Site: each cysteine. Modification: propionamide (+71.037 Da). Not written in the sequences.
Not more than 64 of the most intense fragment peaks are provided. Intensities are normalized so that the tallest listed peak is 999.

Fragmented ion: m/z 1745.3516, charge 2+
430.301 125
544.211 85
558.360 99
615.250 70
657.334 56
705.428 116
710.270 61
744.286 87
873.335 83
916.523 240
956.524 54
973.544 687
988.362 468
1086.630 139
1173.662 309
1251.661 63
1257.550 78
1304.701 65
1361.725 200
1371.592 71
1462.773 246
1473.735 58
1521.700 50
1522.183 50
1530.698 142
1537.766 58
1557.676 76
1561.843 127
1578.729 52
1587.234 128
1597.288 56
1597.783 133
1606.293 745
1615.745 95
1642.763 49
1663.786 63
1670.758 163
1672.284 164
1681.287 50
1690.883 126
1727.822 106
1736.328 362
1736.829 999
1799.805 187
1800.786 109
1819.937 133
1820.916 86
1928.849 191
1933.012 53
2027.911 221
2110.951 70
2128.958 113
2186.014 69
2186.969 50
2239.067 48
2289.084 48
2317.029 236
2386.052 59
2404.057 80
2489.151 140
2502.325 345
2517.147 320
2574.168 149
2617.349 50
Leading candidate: YDHQAEEDLRNWIEEVTGMSIGPNFQLGLK
Conf.: confident, 99%
Close rivals: n/a
Precursor error: +6.2 ppm; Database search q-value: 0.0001; Protein match: Calponin-3 (CNN3, Q15417); Protein positions: 24-53; Organism: Homo sapiens; Stretches of unproven order: Y1-D2, L9-R10, P23-N24
Assignments:
- y4+, 430.30
- b4+, 544.21
- y5+, 558.36
- b5+, 615.25
- internal PNFQLG, 657.33
- y6+, 705.43
- b6+, 744.29
- b7+, 873.34
- y8+, 916.52
- y9-NH3+, 956.52
- y9+, 973.54
- b8+, 988.36
- y10+, 1086.63
- y11+, 1173.66
- y22++, 1251.66
- b10+, 1257.55
- y12+, 1304.70
- y13+, 1361.73
- b11+, 1371.59
- y14+, 1462.77
- y26++, 1473.74
- b26-H2O++, 1521.70
- b26-NH3++, 1522.18
- b26++, 1530.70
- y27++, 1537.77
- b12+, 1557.68
- y15+, 1561.84
- b27-NH3++, 1578.73
- b27++, 1587.23
- y28-H2O++, 1597.29
- y28-NH3++, 1597.78
- y28++, 1606.29
- b28++, 1615.75
- a13+, 1642.76
- b13+, 1670.76
- b29++, 1672.28
- y16+, 1690.88
- parent-H2O++, 1736.33
- parent-NH3++, 1736.83
- b14+, 1799.81
- y17+, 1819.94
- b15+, 1928.85
- y18+, 1933.01
- b16+, 2027.91
- b17-H2O+, 2110.95
- b17+, 2128.96
- b19+, 2317.03
- b20-H2O+, 2386.05
- b20+, 2404.06
- a21+, 2489.15
- y22+, 2502.33
- b21+, 2517.15
- b22+, 2574.17
- y23+, 2617.35

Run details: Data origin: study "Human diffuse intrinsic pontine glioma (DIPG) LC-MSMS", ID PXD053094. The sample derives from Homo sapiens. Recorded for this sample: material: anti-Flag immunoprecipitate from whole-cell lysate; extract: Flag affinity pull-down, SDS-PAGE gel bands. The sample was digested using trypsin. How were the spectra acquired? On Q Exactive HF, using HCD.